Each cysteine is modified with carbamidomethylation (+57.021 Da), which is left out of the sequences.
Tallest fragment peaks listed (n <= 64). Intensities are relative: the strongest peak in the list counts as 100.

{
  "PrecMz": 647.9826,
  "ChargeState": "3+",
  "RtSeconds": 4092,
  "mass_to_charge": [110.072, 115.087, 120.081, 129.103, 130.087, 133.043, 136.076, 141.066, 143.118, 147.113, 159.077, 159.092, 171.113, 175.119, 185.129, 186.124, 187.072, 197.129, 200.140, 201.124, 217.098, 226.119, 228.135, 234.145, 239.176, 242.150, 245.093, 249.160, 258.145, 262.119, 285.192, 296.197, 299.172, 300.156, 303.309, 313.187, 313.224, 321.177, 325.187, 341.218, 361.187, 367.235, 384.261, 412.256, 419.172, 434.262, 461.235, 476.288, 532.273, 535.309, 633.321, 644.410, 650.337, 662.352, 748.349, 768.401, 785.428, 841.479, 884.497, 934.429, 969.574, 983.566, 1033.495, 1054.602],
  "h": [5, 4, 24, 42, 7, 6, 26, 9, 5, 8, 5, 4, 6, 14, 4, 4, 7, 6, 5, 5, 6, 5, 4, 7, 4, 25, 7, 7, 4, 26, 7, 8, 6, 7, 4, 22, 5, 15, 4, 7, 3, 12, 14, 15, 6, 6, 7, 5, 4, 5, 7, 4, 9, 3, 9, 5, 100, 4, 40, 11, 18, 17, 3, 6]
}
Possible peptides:
#1 ADLAKYICDNQDTISSK	almost certain
Chemical formula: C81H132N22O31S | Calculated mass: 1940.9150 Da | Matched intensity: 22% | Bonds covered: 9 of 16 | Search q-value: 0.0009 | Taxon: Bos taurus | Order not shown by the fragments: A1-D2, A4-Y6, I7-Q11
Ion assignments:
129.10	y_1-H2O
130.09	y_1-NH3
133.04	imm C(cam)
136.08	imm Y
147.11	y_1
159.08	a_2
187.07	b_2
234.15	y_2
300.16	b_3
321.18	y_3
434.26	y_4
535.31	y_5
650.34	y_6
662.35	b_6
Likely interfering peptide: FNVWDTAGQEK/2 at m/z 647.81, with b_2 262.12, b_3 361.19, y_4 461.24, y_5 532.27, y_6 633.32, y_7 748.35, y_8 934.43, y_9 1033.50

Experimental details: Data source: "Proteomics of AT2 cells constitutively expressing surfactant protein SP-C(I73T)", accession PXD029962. The sample originates from Mus musculus. Proteins were subjected to digestion with trypsin. Instrument = Q Exactive HF; fragmentation = HCD.